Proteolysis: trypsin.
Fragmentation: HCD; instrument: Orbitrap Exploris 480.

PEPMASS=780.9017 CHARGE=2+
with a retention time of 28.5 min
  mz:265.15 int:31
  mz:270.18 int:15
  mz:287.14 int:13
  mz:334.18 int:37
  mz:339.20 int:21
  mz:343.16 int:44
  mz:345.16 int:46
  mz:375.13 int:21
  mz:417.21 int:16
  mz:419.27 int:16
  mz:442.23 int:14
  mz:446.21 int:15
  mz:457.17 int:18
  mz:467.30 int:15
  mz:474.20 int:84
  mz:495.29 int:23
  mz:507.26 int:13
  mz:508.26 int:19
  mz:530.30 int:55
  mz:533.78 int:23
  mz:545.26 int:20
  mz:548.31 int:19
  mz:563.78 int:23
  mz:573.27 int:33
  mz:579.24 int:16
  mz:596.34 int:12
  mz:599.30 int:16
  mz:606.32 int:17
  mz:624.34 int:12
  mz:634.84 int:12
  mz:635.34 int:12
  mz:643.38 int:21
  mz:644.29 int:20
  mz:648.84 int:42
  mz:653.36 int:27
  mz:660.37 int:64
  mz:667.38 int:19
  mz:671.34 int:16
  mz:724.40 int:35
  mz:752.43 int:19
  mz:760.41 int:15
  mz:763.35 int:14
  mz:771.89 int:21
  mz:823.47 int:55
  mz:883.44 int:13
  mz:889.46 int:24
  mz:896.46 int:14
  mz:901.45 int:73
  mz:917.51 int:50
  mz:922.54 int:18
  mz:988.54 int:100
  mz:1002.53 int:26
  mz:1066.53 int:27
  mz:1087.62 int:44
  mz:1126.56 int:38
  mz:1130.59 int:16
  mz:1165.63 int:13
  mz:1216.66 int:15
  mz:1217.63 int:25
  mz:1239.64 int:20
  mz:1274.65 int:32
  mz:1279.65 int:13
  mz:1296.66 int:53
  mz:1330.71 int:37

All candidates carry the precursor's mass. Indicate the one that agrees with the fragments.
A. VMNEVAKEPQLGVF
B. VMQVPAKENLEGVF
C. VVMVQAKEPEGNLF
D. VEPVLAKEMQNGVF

A, that is, VMNEVAKEPQLGVF.

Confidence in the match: 90%
Peak assignments: 265.15 is y2, 270.18 is internal-LGV, 339.20 is internal-PQL, 343.16 is internal-NEV, 345.16 is b3, 375.13 is internal-MNE, 446.21 is a4, 457.17 is b4-17, 474.20 is b4, 495.29 is internal-PQLGV, 563.78 is b10(2+), 573.27 is b5, 648.84 is b12(2+), 660.37 is y6, 883.44 is b8-18, 901.45 is b8, 917.51 is y8, 988.54 is y9, 1087.62 is y10, 1126.56 is b10, 1216.66 is y11, 1239.64 is b11, 1296.66 is b12, 1330.71 is y12